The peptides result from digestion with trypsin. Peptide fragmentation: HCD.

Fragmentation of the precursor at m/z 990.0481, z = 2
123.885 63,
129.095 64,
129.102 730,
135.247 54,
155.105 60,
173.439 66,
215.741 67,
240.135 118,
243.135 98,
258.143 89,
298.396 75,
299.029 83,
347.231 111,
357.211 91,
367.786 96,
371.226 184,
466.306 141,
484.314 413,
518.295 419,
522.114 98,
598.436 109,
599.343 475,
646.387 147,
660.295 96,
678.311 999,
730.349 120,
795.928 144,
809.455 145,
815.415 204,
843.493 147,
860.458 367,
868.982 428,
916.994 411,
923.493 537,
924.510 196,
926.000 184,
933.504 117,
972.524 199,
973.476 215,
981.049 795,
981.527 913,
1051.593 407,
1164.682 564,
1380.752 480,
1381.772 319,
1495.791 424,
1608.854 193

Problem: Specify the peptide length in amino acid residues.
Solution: Peptide length = 17 residues.

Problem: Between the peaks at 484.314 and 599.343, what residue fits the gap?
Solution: The match is aspartate (D): gap 115.029, residue mass 115.027.

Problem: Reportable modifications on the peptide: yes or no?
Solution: Modifications to report: none.

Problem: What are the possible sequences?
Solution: LEKLDTDLKNYKGNSIK - 99%

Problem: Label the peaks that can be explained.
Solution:
129.102: y1-H2O
240.135: internal EK-H2O
243.135: b2
258.143: internal EK
347.231: y3
371.226: b3
466.306: b4-H2O
484.314: b4
518.295: y5
599.343: b5
646.387: y6
795.928: y14-H2O²⁺
809.455: y7
815.415: b7
860.458: b15²⁺
868.982: y15²⁺
916.994: b16²⁺
923.493: y8
924.510: y16-H2O²⁺
933.504: y16²⁺
981.049: precursor-H2O²⁺
981.527: precursor-NH3²⁺
1051.593: y9
1164.682: y10
1380.752: y12
1495.791: y13
1608.854: y14

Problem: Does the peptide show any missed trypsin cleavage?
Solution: Yes: after K3, K9 and K12 (3 in all).

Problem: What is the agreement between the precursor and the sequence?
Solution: From the calculated m/z, 990.0440, an error of +4.1 ppm follows.

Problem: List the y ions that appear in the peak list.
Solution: y3, y5, y6, y7, y8, y9, y10, y12, y13, y14, y15 and y16.